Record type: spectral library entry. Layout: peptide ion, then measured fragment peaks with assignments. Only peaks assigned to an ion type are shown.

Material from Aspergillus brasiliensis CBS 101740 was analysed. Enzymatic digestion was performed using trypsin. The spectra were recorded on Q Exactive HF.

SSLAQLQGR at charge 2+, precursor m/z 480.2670
84.045, 128 = imm(Q-NH3) | 86.097, 999 = imm(L/I)
101.071, 102 = imm(Q) | 112.087, 106 = imm(R-NH3)
147.077, 88 = a2 | 175.071, 141 = b2
175.119, 268 = y1 | 270.143, 151 = b3-H2O
473.283, 119 = y4 | 601.341, 236 = y5
672.371, 249 = y6 | 785.456, 121 = y7
Certainty: 99%

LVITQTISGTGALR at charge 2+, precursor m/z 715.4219
175.118, 356 = y1 | 185.164, 764 = a2
213.160, 912 = b2 | 215.138, 250 = internal IT
230.113, 251 = internal TQ | 574.329, 409 = y6
661.359, 759 = y7 | 774.441, 451 = y8
875.490, 999 = y9 | 1003.541, 463 = y10
1104.600, 958 = y11 | 1217.678, 497 = y12
Certainty: 99%

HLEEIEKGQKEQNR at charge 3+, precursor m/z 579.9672
175.119, 563 = y1 | 223.155, 612 = a2
251.150, 900 = b2 | 494.271, 465 = y8^2+
546.261, 429 = y4 | 574.286, 363 = p-NH3^3+
674.348, 312 = y5 | 744.373, 999 = y12^2+
800.911, 581 = y13^2+ | 859.436, 618 = y7
Certainty: 99%

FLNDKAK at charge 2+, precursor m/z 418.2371
84.081, 105 = imm(K-NH3) | 86.097, 263 = imm(L/I)
120.081, 999 = imm(F) | 129.102, 299 = y1-H2O
130.087, 64 = y1-NH3 | 147.113, 59 = y1
218.149, 60 = y2 | 233.164, 439 = a2
261.160, 77 = b2 | 346.244, 53 = y3
429.211, 47 = internal NDKA | 461.272, 56 = y4
558.286, 56 = y5-NH3 | 575.315, 272 = y5
688.391, 67 = y6
Certainty: 99%